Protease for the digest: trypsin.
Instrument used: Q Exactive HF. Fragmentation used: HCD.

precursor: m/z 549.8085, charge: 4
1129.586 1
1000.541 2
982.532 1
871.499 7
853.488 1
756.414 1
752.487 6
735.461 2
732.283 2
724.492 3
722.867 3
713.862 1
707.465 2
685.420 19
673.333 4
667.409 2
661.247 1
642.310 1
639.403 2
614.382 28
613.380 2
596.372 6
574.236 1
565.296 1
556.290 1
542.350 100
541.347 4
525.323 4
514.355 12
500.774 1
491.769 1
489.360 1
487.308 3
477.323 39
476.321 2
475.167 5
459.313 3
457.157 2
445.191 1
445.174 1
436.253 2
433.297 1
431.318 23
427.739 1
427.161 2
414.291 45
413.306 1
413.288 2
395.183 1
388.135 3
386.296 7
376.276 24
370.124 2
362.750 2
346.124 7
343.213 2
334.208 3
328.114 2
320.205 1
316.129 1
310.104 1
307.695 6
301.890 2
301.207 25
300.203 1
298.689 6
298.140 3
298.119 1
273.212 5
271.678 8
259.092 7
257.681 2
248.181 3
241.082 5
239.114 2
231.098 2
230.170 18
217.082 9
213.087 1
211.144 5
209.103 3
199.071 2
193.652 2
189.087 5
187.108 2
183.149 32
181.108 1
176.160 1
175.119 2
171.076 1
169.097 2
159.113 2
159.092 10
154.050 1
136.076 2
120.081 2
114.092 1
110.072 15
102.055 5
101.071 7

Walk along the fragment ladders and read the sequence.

The neutral mass calculated from the precursor m/z 549.8085 and charge 4+ is 2195.205 Da.

The y series is read from the C-terminus and starts from water plus a proton (19.018):
y1 376.276: +357.258 = K(+229.16)
y2 477.323: +101.047 = T
y3 614.382: +137.059 = H
y4 685.420: +71.038 = A
y5 871.499: +186.079 = W
y6 1000.541: +129.042 = E
y7 1129.586: +129.045 = E
MH+ minus the last y ion: 1066.63 = an unread stretch

b fragments, read from the N-terminus, starting with one proton (1.007):
b1 301.207: +300.200 = A with the terminal +229.16
b2 414.291: +113.084 = L/I
b3 542.350: +128.059 = Q
b4 639.403: +97.053 = P
b5 752.487: +113.084 = L/I

Given the precursor mass, the b ion at 752.487 and the y ion at 1129.586 break bonds that are 315.15 apart: an unread stretch

Partial sequence: (+229.16)-ALQPL(315.15 Da)EEWAHTK(+229.16). L is written for L/I.

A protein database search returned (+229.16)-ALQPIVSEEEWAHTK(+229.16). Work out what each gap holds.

VSE weighs 315.143, for the gap of 315.15.
Whole peptide: calculated 2195.199 Da, measured 2195.205.

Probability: 0.99
Peaks accounted for: [(101.071, "immonium Q"), (102.055, "immonium E"), (110.072, "immonium H"), (159.092, "immonium W"), (159.113, "VS-CO internal"), (169.097, "VS-H2O internal"), (181.108, "AH-CO internal"), (183.149, "PI-CO internal"), (187.108, "VS internal"), (189.087, "SE-CO internal"), (199.071, "SE-H2O internal"), (209.103, "AH internal"), (211.144, "PI internal"), (217.082, "SE internal"), (230.170, "cleaved tag"), (231.098, "EE-CO internal"), (239.114, "HT internal"), (241.082, "EE-H2O internal"), (259.092, "EE internal"), (273.212, "a1"), (298.119, "EW-H2O internal"), (298.689, "y3-H2O²⁺"), (301.207, "b1"), (307.695, "y3²⁺"), (316.129, "EW internal"), (328.114, "SEE-H2O internal"), (334.208, "y4-H2O²⁺"), (343.213, "y4²⁺"), (346.124, "SEE internal"), (370.124, "EEE-H2O internal"), (376.276, "y1"), (386.296, "a2"), (388.135, "EEE internal"), (395.183, "WAH internal"), (414.291, "b2"), (427.161, "EEW-H2O internal"), (427.739, "y5-NH3²⁺"), (436.253, "y5²⁺"), (445.174, "EEW internal"), (445.191, "VSEE internal"), (459.313, "y2-H2O"), (475.167, "SEEE internal"), (477.323, "y2"), (491.769, "y6-H2O²⁺"), (500.774, "y6²⁺"), (514.355, "a3"), (525.323, "b3-NH3"), (542.350, "b3"), (556.290, "y7-H2O²⁺"), (565.296, "y7²⁺"), (596.372, "y3-H2O"), (614.382, "y3"), (639.403, "b4"), (667.409, "y4-H2O"), (673.333, "y9²⁺"), (685.420, "y4"), (713.862, "y10-H2O²⁺"), (722.867, "y10²⁺"), (724.492, "a5"), (735.461, "b5-NH3"), (752.487, "b5"), (853.488, "y5-H2O"), (871.499, "y5"), (982.532, "y6-H2O"), (1000.541, "y6"), (1129.586, "y7")]